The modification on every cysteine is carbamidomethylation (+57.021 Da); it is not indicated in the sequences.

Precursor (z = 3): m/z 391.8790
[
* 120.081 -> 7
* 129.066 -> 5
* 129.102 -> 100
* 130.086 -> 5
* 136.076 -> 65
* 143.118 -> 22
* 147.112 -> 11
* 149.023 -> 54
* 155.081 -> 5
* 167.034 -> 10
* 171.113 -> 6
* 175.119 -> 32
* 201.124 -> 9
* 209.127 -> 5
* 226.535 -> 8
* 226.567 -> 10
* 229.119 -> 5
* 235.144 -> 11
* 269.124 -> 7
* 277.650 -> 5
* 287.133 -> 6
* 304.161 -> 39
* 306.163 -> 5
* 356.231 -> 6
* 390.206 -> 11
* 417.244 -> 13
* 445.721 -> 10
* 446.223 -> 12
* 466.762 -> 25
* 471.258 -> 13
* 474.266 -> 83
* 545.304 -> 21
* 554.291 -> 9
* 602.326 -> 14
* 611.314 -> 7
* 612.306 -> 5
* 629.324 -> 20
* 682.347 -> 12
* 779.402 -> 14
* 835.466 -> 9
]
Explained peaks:
| m/z | ion |
|---|---|
| 129.066 | internal GA |
| 143.118 | internal GL-CO |
| 171.113 | internal GL |
| 175.119 | y1 |
| 201.124 | internal ID-CO |
| 209.127 | y3^2 |
| 229.119 | internal ID |
| 277.650 | b5-H2O^2 |
| 287.133 | y2-NH3 |
| 304.161 | y2 |
| 306.163 | b6-H2O^2 |
| 356.231 | b3 |
| 417.244 | y3 |
| 471.258 | b4 |
| 474.266 | y4 |
| 545.304 | y5 |
| 554.291 | b5-H2O |
| 602.326 | y6 |
| 611.314 | b6-H2O |
| 629.324 | b6 |
| 682.347 | b7-H2O |
Ranked matches:
#1 KNIDTGAGLER (99%)
PTMs: none; Elemental formula: C48H84N16O18; Precursor error: +0.2 ppm; Explained intensity: 47%; Bonds covered: 8 of 10; Order not fixed by the main ion series: K1-I3

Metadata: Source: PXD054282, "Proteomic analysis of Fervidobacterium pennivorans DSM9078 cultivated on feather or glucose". Sample organism: Fervidobacterium pennivorans DSM 9078. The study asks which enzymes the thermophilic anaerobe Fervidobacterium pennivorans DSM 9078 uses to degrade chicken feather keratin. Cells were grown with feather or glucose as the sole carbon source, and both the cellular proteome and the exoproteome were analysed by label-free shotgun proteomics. The sample: strain: DSM 9078; genome: CP003260. Enzyme used for proteolysis: trypsin. For these measurements the instrument was Orbitrap Exploris 480.